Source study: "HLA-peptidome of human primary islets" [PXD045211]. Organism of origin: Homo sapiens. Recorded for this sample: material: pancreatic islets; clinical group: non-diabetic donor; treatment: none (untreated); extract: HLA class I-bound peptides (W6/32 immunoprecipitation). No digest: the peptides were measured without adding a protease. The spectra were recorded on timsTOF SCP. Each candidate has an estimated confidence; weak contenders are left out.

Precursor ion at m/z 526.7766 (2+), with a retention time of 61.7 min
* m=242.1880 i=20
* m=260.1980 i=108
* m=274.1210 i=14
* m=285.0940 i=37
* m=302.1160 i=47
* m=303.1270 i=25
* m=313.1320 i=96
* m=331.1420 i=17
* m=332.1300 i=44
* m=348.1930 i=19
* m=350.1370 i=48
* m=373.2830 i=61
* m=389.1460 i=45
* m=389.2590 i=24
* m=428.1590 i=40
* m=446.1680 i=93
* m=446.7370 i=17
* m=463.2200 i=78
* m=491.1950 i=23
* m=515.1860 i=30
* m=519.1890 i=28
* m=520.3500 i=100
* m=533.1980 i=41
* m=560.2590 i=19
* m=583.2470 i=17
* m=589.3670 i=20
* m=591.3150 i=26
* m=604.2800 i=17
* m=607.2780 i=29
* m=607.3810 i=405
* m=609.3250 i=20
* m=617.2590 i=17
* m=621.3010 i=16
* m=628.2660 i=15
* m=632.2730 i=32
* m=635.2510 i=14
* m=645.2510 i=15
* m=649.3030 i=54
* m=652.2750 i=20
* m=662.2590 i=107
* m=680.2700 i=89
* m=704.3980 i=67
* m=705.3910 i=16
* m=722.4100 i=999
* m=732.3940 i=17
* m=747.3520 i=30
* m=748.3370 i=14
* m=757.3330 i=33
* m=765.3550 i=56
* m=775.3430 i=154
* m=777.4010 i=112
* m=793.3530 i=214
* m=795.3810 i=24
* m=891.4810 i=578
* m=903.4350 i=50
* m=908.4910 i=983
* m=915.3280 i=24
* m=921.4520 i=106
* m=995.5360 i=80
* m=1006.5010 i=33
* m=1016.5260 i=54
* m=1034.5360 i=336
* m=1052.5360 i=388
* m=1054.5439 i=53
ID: GSWDSFLKI - confident
Modified residues: none | Elemental formula: C50H73N11O14 | Backbone bonds with an ion: 7 of 8 | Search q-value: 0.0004 | Neutral mass: 1051.539 Da
Fragment annotation: 242.1880 -> y2-18, 260.1980 -> y2, 274.1210 -> SW internal, 302.1160 -> WD internal, 313.1320 -> b3-18, 331.1420 -> b3, 332.1300 -> DSF-18 internal, 348.1930 -> SFL internal, 350.1370 -> DSF internal, 373.2830 -> y3, 389.1460 -> SWD internal, 389.2590 -> FLK internal, 428.1590 -> b4-18, 446.1680 -> b4, 463.2200 -> DSFL internal, 515.1860 -> b5-18, 520.3500 -> y4, 533.1980 -> b5, 589.3670 -> y5-18, 607.3810 -> y5, 652.2750 -> a6, 662.2590 -> b6-18, 680.2700 -> b6, 704.3980 -> y6-18, 705.3910 -> y6-17, 722.4100 -> y6, 765.3550 -> a7, 775.3430 -> b7-18, 793.3530 -> b7, 903.4350 -> b8-18, 908.4910 -> y7, 921.4520 -> b8, 1052.5360 -> p